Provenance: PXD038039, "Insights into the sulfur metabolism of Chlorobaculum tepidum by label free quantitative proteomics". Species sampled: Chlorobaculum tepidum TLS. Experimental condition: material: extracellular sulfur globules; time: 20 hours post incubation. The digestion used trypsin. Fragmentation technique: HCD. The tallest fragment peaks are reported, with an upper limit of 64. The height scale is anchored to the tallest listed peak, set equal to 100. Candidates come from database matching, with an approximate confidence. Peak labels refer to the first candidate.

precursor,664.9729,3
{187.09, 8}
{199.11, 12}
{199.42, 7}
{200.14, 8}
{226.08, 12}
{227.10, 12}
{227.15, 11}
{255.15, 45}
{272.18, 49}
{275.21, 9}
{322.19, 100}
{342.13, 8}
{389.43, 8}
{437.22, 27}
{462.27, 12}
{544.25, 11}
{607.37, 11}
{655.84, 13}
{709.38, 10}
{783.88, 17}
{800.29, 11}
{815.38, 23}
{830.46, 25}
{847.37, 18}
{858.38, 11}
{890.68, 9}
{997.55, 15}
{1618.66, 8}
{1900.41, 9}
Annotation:
275.21	y(2)
830.46	y(7)
847.37	y(15)++
815.38	y(15)-CH4SO++
272.18	a(2)
Leading candidate: WLPEDM(ox)GGNM(ox)PESEIKK, 60%